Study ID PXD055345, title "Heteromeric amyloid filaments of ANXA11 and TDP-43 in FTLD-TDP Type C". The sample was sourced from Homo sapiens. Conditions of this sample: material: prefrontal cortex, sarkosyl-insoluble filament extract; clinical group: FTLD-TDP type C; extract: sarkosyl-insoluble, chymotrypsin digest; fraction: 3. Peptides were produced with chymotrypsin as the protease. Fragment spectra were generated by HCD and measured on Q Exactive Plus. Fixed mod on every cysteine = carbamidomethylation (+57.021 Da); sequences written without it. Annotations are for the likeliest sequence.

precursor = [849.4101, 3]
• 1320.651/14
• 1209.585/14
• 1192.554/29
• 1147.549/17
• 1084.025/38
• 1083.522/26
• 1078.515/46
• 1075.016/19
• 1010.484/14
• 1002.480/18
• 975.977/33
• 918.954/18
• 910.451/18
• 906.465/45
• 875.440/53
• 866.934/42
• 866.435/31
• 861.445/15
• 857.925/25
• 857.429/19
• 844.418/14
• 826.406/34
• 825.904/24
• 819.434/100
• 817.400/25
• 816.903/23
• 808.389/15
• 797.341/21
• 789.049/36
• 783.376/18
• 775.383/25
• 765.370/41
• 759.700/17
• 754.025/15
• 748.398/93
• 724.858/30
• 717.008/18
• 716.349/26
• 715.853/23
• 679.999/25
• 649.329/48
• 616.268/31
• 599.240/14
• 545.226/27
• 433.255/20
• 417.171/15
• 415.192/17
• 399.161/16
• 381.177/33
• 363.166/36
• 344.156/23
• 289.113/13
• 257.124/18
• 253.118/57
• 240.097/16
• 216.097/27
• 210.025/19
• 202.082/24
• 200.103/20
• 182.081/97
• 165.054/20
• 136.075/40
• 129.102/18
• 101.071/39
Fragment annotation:
mz,ion
182.081,y1
253.118,y2
381.177,y3
797.341,y7
433.255,b3
649.329,b5
748.398,b6
819.434,b7
906.465,b8
1078.515,b10
1192.554,b11
1320.651,b12
724.858,b13(2+)
775.383,b14(2+)
825.904,b15(2+)
875.440,b16(2+)
918.954,b17(2+)
975.977,b18(2+)
1083.522,b20(2+)
1147.549,b21(2+)
363.166,y3-H2O
715.853,b13-H2O(2+)
716.349,b13-NH3(2+)
816.903,b15-H2O(2+)
817.400,b15-NH3(2+)
866.435,b16-H2O(2+)
866.934,b16-NH3(2+)
1010.484,b19-H2O(2+)
1075.016,b20-NH3(2+)
200.103,internal-QA
202.082,internal-SN
216.097,internal-SQ
257.124,internal-QQ
289.113,internal-SNS
344.156,internal-SQQ
415.192,internal-GDNK
417.171,internal-SNSQ
101.071,imm(Q)
136.075,imm(Y)
826.406,b15(2+) iso1
1084.025,b20(2+) iso1
Leading candidate: RYLSEVASGDNKQTTVSNSQQAY
Confidence in the match: 99%
Mods: none
Formula: C106H168N32O41
Calculated mass: 2545.2045 Da
Share of listed intensity explained: 75%
Cleavages seen: 17 of 22
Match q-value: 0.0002
Neutral mass: 2545.208 Da
Order taken from the database: R1-L3, S4-E5, G9-D10, S19-Q20